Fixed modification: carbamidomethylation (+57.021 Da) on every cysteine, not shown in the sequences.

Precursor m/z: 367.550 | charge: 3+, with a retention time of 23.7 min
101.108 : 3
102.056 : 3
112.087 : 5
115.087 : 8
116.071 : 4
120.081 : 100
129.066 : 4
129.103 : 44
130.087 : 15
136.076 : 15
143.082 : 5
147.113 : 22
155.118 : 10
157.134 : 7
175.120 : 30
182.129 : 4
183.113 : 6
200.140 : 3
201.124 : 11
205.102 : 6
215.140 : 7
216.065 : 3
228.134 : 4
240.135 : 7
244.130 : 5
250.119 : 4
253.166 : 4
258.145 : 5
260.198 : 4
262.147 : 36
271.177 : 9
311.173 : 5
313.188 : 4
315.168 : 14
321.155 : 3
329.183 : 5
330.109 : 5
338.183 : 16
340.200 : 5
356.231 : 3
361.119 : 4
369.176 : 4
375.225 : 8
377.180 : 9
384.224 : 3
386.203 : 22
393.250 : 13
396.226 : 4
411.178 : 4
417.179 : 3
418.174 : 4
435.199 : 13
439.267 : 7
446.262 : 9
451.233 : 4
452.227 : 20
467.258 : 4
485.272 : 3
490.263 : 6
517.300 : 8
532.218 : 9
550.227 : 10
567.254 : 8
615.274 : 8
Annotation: 147.113 y1, 375.225 y3, 446.262 y4, 517.300 y5, 258.145 b2, 315.168 b3, 485.272 b5, 129.103 y1-18, 130.087 y1-17, 244.130 y2-18, 240.135 b2-18, 396.226 b4-18, 467.258 b5-18, 102.056 a1, 101.108 Imm-K
Candidate sequences:
* EKGVAVAAIDK	99%
Modifications: none | Monoisotopic mass: 1099.6237 Da | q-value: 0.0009 | Order taken from the database: E1-K2, V4-A5, I9-D10
Probable second peptide in the scan: KAADFDNYR/3 at m/z 367.18, with 175.120 y1, 200.140 b2, 271.177 b3, 338.183 y2, 386.203 b4, 452.227 y3, 567.254 y4

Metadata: Experimental condition: material: cell pellet. Cleavage enzyme: trypsin. Spectrometer: Q Exactive.